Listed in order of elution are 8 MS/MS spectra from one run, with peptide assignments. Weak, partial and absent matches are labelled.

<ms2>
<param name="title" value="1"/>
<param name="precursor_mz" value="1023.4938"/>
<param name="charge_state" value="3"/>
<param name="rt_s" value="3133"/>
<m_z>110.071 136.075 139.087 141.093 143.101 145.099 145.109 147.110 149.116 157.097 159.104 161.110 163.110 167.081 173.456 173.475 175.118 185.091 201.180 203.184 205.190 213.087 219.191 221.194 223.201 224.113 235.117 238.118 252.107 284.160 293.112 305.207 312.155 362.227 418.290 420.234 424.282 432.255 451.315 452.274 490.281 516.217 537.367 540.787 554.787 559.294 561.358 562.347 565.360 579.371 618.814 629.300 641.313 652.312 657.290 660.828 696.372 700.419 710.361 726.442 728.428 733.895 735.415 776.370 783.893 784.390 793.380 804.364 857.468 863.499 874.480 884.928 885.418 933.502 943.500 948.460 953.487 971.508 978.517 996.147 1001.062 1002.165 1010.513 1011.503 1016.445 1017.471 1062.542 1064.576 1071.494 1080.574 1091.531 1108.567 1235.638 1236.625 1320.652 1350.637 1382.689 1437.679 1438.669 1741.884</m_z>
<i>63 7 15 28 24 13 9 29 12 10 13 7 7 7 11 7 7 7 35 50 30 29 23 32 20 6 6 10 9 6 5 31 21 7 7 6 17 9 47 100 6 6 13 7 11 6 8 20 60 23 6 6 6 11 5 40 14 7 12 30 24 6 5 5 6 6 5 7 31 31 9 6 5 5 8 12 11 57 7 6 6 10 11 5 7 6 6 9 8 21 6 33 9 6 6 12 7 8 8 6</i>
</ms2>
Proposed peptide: (itraq8)-FIYENHPDVFSDSSM(ox)DHFQK(itraq8) selected as M+1
Chance of being right: 99%
Next best: none
Calculated monoisotopic mass: 3066.4643 Da | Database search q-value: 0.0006 | Protein's organism: Sus scrofa
Fragment matches:
110.071,Imm-H
136.075,Imm-Y
185.091,internal PD-CO
213.087,internal PD
224.113,internal NH-CO
235.117,internal HP
252.107,internal NH
293.112,internal YE
312.155,internal PDV
424.282,a1+
432.255,y4++
451.315,y1+
452.274,b1+
537.367,a2+
554.787,b6++
562.347,y2-NH3+
565.360,b2+
579.371,y2+
641.313,y8-H2O++
652.312,b8-NH3++
660.828,b8++
700.419,a3+
710.361,b9++
726.442,y3+
728.428,b3+
783.893,b10++
784.390,b10++ isotope
857.468,b4+
863.499,y4+
884.928,b12++
953.487,b5-H2O+
971.508,b5+
978.517,y5+
1017.471,p-NH3+++
1080.574,a6+
1091.531,b6-NH3+
1108.567,b6+
1320.652,b8+
1437.679,y10-CH4SO+

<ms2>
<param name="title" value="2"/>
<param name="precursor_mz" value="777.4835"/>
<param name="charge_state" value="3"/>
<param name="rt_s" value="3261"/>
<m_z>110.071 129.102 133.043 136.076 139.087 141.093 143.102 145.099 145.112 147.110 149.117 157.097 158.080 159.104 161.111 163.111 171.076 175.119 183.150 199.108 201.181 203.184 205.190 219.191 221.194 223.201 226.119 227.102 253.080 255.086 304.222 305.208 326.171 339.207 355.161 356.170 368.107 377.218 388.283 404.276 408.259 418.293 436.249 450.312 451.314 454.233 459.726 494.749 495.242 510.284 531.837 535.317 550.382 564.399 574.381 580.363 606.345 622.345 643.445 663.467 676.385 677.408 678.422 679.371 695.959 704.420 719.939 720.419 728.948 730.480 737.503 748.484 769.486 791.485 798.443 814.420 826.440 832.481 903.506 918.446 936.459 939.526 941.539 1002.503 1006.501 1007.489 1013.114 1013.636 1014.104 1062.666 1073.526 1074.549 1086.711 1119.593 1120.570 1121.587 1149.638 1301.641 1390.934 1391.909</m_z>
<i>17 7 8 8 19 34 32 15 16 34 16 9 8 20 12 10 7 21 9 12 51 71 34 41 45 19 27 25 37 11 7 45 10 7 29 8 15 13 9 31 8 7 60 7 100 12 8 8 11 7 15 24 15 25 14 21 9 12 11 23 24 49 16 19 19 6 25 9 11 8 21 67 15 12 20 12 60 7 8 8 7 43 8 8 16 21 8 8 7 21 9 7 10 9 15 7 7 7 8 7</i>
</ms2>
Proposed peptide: (itraq8)-MVSGFIPLK(itraq8)PTVK(itraq8) selected as M+1
Chance of being right: 99%
Next best: none
Calculated monoisotopic mass: 2328.4371 Da | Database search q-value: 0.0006
Fragment matches:
408.259,a1+
436.249,b1+
451.314,y1+
535.317,b2+
550.382,y2+
622.345,b3+
679.371,b4+
695.959,y7++
730.480,y4-H2O+
748.484,y4+
791.485,b9++
798.443,a5+
826.440,b5+
939.526,b6+
1149.638,b8+
1390.934,y7+

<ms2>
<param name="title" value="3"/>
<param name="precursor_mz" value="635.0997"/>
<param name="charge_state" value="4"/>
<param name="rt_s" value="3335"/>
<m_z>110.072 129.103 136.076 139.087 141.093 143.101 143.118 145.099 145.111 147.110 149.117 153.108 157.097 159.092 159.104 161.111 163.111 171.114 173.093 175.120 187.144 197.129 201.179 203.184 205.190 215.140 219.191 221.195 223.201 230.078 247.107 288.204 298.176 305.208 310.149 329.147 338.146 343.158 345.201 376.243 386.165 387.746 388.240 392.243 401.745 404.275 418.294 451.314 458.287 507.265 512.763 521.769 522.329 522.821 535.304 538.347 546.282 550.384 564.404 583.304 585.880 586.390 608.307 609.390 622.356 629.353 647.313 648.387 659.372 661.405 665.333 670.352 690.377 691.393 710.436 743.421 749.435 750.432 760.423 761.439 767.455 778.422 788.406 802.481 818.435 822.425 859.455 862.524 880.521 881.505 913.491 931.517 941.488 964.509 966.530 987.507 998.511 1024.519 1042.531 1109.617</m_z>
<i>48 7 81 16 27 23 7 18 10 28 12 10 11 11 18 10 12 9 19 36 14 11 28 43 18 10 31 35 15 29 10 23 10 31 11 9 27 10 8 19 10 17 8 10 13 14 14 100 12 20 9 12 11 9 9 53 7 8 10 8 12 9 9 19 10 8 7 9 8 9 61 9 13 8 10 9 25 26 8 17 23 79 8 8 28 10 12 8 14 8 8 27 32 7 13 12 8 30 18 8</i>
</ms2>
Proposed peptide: (itraq8)-SDTGLYTITAVN(deam)NLGTASK(itraq8) selected as M+2
Chance of being right: 40%
Next best: (itraq8)-SDTGLYTITAVNN(deam)LGTASK(itraq8) selected as M+2 (35%); (itraq8)-SDTGLYTITAVNNLGTASK(itraq8) selected as M+3 (10%)
Fragment matches (best match):
136.076,Imm-Y
329.147,internal VN(deam)N
343.158,internal N(deam)NL
392.243,b1+
451.314,y1+
507.265,b2+
538.347,y2+
609.390,y3+
665.333,b4+
710.436,y4+
749.435,y5-H2O+
750.432,y5-NH3+
760.423,b5-H2O+
767.455,y5+
778.422,b5+
862.524,y6-H2O+
913.491,a6+
941.488,b6+
1024.519,b7-H2O+
1042.531,b7+
1109.617,y8+

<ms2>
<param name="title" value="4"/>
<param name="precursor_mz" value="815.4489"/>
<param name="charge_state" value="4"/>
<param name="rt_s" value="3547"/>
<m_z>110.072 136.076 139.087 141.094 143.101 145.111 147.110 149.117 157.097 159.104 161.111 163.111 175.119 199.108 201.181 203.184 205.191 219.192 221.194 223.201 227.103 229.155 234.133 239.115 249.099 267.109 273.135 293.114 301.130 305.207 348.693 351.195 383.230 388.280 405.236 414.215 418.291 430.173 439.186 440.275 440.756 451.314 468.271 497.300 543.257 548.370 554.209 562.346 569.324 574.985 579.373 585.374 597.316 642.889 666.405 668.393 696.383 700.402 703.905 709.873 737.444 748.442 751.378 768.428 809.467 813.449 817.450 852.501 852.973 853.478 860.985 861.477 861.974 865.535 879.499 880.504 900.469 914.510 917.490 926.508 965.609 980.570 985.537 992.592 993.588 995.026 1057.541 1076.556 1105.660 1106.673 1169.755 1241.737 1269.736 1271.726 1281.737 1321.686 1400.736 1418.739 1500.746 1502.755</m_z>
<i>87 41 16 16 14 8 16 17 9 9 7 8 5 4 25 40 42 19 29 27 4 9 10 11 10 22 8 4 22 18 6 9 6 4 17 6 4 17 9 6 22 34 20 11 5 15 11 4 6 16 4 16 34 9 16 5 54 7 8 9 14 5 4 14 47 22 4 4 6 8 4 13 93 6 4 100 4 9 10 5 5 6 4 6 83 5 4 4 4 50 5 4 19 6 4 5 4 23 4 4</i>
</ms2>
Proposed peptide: (itraq8)-YEVLALLYHEPPEDDK(itraq8)ASQK(itraq8) selected as M+1
Chance of being right: 99%
Next best: none
Calculated monoisotopic mass: 3256.7748 Da | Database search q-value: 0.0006 | Protein's organism: Sus scrofa
Fragment matches:
110.072,Imm-H
136.076,Imm-Y
199.108,internal EP-CO
227.103,internal EP
239.115,internal HE-CO
249.099,internal HE-H2O
267.109,internal HE
273.135,internal YH-CO
301.130,internal YH
414.215,internal LYH
430.173,internal YHE
440.275,a1+
451.314,y1+
468.271,b1+
543.257,internal LYHE
554.209,internal PPEDD
562.346,y2-NH3+
569.324,a2+
574.985,y10+++
579.373,y2+
585.374,y5++
597.316,b2+
642.889,y6++
666.405,y3+
668.393,a3+
696.383,b3+
700.402,y7++
703.905,b9++
737.444,y4+
768.428,b10++
809.467,b4+
813.449,y9++
852.973,y10-H2O++
853.478,y10-H2O++ isotope
861.974,y10++
880.504,b5+
917.490,y11-H2O++
993.588,b6+
995.026,y12++
1076.556,y13++
1106.673,b7+
1241.737,a8+
1269.736,b8+

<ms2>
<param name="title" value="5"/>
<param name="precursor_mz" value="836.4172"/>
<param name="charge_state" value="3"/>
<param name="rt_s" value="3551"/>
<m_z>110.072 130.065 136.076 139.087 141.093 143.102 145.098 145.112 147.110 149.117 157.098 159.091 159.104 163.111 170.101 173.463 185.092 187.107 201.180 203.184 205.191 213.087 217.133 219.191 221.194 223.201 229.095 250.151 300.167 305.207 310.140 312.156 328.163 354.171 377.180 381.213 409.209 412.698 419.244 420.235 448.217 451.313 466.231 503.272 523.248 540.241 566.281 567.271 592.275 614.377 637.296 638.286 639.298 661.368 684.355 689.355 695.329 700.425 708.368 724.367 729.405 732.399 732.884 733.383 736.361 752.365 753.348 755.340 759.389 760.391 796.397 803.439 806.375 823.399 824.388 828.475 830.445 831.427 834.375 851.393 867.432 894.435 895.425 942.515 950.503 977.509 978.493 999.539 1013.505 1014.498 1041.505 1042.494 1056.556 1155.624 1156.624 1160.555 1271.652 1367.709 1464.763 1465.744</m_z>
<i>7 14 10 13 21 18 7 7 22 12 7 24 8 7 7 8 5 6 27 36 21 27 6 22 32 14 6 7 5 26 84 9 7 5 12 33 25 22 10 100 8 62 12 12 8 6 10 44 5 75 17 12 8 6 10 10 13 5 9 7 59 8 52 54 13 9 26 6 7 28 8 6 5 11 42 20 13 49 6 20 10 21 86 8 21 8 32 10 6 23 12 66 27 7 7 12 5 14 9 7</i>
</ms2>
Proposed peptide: (itraq8)-N(deam)M(ox)WAAFPPDVGGNVDYK(itraq8) selected as M+1
Chance of being right: 90%
Next best: none
Calculated monoisotopic mass: 2505.2460 Da
Fragment matches:
136.076,Imm-Y
159.091,Imm-W
310.140,internal PPD
312.156,internal PDV
409.209,internal PPDV
420.235,b1+
451.313,y1+
466.231,internal PPDVG
503.272,b2-CH4SO+
523.248,internal PPDVGG
540.241,internal PDVGGN
567.271,b2+
614.377,y2+
684.355,y10++
689.355,b3-CH4SO+
724.367,y11-NH3++
729.405,y3+
732.884,y11++
733.383,y11++ isotope
753.348,b3+
760.391,b4-CH4SO+
796.397,a4+
806.375,b4-H2O+
824.388,b4+
828.475,y4+
831.427,b5-CH4SO+
867.432,a5+
895.425,b5+
942.515,y5+
978.493,b6-CH4SO+
999.539,y6+
1014.498,a6+
1042.494,b6+
1056.556,y7+
1155.624,y8+
1156.624,y8+ isotope
1367.709,y10+
1464.763,y11+

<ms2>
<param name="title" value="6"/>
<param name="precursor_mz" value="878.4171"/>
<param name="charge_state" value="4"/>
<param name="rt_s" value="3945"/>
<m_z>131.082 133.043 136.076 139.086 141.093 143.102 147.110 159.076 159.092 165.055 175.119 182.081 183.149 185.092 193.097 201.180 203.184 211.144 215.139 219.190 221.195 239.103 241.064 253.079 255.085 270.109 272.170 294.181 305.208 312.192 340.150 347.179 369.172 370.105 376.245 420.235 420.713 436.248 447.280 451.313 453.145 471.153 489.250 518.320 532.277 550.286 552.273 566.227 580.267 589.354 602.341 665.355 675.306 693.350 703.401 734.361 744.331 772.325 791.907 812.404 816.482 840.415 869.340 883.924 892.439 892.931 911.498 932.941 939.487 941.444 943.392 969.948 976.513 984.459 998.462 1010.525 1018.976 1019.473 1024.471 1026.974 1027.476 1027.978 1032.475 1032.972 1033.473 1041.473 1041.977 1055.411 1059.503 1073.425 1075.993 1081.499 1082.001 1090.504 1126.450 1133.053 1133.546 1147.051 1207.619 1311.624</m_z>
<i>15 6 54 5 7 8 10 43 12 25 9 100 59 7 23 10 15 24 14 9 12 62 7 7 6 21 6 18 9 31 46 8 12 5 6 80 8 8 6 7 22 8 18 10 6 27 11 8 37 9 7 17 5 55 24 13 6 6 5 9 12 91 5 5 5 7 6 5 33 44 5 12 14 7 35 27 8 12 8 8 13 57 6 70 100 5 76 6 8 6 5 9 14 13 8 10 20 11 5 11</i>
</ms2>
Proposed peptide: unassigned

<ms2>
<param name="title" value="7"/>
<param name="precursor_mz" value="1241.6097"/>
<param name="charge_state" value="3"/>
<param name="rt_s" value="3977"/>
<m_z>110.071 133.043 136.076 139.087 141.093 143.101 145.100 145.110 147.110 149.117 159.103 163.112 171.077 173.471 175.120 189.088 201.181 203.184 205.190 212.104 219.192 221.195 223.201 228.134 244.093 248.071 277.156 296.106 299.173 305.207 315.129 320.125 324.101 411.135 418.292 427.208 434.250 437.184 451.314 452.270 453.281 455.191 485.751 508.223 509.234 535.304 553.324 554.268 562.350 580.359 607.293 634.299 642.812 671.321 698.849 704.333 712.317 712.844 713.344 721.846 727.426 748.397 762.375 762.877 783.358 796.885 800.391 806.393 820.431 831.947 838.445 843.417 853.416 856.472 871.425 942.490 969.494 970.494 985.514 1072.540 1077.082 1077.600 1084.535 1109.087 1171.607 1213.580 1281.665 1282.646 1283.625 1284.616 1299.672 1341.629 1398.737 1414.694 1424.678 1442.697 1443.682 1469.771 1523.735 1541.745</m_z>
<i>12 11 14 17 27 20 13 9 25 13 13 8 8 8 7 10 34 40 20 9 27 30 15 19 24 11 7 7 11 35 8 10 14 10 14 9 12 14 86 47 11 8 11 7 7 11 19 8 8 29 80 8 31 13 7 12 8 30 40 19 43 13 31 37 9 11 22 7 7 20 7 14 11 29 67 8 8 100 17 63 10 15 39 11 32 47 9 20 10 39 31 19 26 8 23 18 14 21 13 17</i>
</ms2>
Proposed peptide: (itraq8)-FTC(cam)SAVNEAGTVSTSC(cam)YLAVQVSEEFEK(itraq8) selected as M+1
Chance of being right: 99%
Next best: none
Calculated monoisotopic mass: 3720.8113 Da | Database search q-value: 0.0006
Fragment matches:
133.043,Imm-C(cam)
136.076,Imm-Y
171.077,internal ST-H2O
189.088,internal ST
228.134,internal VQ
244.093,internal NE
248.071,internal C(cam)S
277.156,internal YL
296.106,internal C(cam)Y-CO
315.129,internal NEA
324.101,internal C(cam)Y
411.135,internal SC(cam)Y
437.184,internal C(cam)YL
451.314,y1+
508.223,internal C(cam)YLA
553.324,b2+
562.350,y2-H2O+
580.359,y2+
727.426,y3+
800.391,b4+
838.445,y4-H2O+
853.416,b5-H2O+
856.472,y4+
871.425,b5+
970.494,b6+
985.514,y5+
1072.540,y6+
1084.535,b7+
1171.607,y7+
1213.580,b8+
1281.665,y8-H2O+
1282.646,y8-NH3+
1284.616,b9+
1299.672,y8+
1341.629,b10+
1398.737,y9+
1414.694,a11+
1424.678,b11-H2O+
1442.697,b11+
1469.771,y10+
1523.735,b12-H2O+
1541.745,b12+

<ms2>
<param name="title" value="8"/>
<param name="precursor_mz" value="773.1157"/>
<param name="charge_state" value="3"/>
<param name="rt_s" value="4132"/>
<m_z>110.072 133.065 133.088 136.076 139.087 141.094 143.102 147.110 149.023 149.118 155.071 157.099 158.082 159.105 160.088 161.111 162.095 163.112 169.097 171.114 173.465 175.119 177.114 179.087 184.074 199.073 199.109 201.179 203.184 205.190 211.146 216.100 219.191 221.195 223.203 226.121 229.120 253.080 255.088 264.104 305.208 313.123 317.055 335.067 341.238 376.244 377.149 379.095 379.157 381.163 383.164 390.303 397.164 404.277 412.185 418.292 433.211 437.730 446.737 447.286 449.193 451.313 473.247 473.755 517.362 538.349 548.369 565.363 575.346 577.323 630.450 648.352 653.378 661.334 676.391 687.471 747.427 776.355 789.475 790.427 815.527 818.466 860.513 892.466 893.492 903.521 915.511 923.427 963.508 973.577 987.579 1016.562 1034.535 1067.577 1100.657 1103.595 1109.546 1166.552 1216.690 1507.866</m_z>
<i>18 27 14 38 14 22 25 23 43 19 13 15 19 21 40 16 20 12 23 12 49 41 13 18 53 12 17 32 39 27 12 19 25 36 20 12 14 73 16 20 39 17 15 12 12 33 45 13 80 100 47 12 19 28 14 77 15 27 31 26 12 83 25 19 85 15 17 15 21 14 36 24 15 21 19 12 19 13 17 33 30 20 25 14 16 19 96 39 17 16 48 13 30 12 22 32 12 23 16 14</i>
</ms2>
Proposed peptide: (itraq8)-LVIGQN(deam)GILSTPAVSC(cam)IIR selected as M+1
Chance of being right: 90%
Next best: none
Calculated monoisotopic mass: 2315.3190 Da
Fragment matches:
175.119,y1+
390.303,a1+
418.292,b1+
517.362,b2+
630.450,b3+
648.352,y5+
687.471,b4+
747.427,y6+
815.527,b5+
818.466,y7+
915.511,y8+
987.579,b7+
1016.562,y9+
1100.657,b8+
1103.595,y10+
1216.690,y11+

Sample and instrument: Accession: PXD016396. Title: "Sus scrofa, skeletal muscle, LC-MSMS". Taxonomy: Sus scrofa domesticus. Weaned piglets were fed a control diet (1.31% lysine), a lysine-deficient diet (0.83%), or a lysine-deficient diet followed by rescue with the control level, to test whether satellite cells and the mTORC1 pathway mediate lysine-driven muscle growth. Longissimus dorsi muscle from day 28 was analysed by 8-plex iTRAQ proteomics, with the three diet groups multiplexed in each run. Recorded for this sample: run type: fraction series; strain: Duroc x Landrace x Large White crossbred; material: longissimus dorsi skeletal muscle; multiplexed diets: control (1.31% lysine), lysine deficiency (0.83% lysine), lysine rescue, pooled reference; fraction: 14. Peptides were generated by digestion with trypsin. Run on Orbitrap Fusion, fragmented with HCD.